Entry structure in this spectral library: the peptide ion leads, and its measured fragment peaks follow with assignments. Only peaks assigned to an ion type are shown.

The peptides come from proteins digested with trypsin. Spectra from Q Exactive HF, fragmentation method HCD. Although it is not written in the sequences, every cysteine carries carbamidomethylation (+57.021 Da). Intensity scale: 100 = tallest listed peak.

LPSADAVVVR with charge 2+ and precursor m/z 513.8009
157.097	14	internal PS-CO
175.118	23	y1
183.149	21	a2
185.091	17	internal PS
211.144	9	b2
373.254	10	y3
457.257	58	y9++
543.360	25	y5
658.386	26	y6
729.422	28	y7
798.448	9	y8-H2O
816.454	100	y8
913.506	23	y9
Estimated confidence: firm

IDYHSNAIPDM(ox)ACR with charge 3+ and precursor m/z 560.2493
110.071	46	immonium H
136.076	26	immonium Y
175.119	26	y1
201.123	19	a2
213.087	11	internal PD
351.154	13	y6-CH4SO++
383.154	54	y6++
406.184	12	y3
489.223	35	y4-CH4SO
529.241	16	b4
553.219	18	y4
604.250	16	y5-CH4SO
668.248	21	y5
701.303	100	y6-CH4SO
730.311	18	b6
765.302	93	y6
801.350	98	b7
Estimated confidence: firm

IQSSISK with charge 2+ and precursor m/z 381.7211
129.102	76	y1-H2O
130.086	55	y1-NH3
147.113	76	y1
216.134	23	y2-H2O
225.123	17	b2-NH3
234.145	100	y2
242.150	19	b2
316.174	13	y6-H2O++
347.228	12	y3
434.261	15	y4
521.293	83	y5
631.340	19	y6-H2O
632.324	55	y6-NH3
649.352	51	y6
Estimated confidence: firm

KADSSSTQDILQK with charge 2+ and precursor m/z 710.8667
101.071	10	immonium Q
129.102	100	y1-H2O
130.086	14	y1-NH3
147.113	30	y1
183.113	16	b2-NH3
200.139	11	b2
242.150	12	internal LQ
257.160	21	y2-H2O
258.144	40	y2-NH3
275.171	27	y2
315.166	10	b3
388.255	32	y3
460.701	10	b9++
501.340	21	y4
702.359	15	parent-NH3++
920.396	46	b9
1033.476	30	b10
1106.566	14	y10
1146.558	29	b11
1221.590	22	y11
1292.634	20	y12
Estimated confidence: firm

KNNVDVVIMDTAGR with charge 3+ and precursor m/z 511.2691
104.053	16	immonium M
158.092	13	y1-NH3
175.119	25	y1
303.177	14	y3
404.224	73	y4
456.255	12	b4
501.239	12	y5-H2O
519.251	73	y5
571.283	51	b5
642.356	12	a6
650.292	100	y6
653.326	13	b6-NH3
670.351	76	b6
763.375	68	y7
769.417	56	b7
Estimated confidence: firm